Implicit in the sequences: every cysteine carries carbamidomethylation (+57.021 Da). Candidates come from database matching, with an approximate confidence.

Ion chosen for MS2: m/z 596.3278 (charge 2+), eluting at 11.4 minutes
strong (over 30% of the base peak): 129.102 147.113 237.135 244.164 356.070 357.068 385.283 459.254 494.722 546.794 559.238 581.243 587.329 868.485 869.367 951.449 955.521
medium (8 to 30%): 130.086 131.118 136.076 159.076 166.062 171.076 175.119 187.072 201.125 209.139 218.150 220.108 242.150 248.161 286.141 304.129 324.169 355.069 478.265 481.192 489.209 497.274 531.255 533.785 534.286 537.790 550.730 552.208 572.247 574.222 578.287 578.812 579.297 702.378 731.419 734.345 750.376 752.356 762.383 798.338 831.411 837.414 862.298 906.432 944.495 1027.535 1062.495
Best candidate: VHSHQIELTK (confident)
PTMs: none
Elemental formula: C52H86N16O16
Precursor mass error: +0.2 ppm
Bond coverage: 6 of 9
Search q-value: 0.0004
From protein: Phospholipid-transporting ATPase 11C (Atp11c, Q9QZW0)
Taxon: Mus musculus
Order taken from the database: H4-E7
Annotation: 955.52 y8, 587.33 precursor-H2O^2, 237.14 b2, 546.79 y9^2, 129.10 y1-H2O, 868.49 y7, 147.11 y1, 944.50 b8, 248.16 y2, 130.09 y1-NH3, 537.79 y9-H2O^2, 831.41 b7, 478.27 y8^2, 324.17 b3, 209.14 a2, 286.14 b5-H2O^2, 1027.54 b9-H2O

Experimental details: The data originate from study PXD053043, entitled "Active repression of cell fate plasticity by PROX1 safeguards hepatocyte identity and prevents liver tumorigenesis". The sample was taken from Mus musculus. The study asks whether lineage-specific repressors such as PROX1 actively suppress alternative cell fates to safeguard hepatocyte identity and prevent liver cancer. For the proteomics part, PROX1 was immunoprecipitated from nuclear lysates of mouse liver and hippocampus, with control IgG pull-downs, to identify PROX1 interaction partners. The sample: strain: C57BL/6N; extract: nuclear lysate immunoprecipitation. The peptides come from proteins digested with trypsin. How were the spectra acquired? On Orbitrap Exploris 480, using HCD.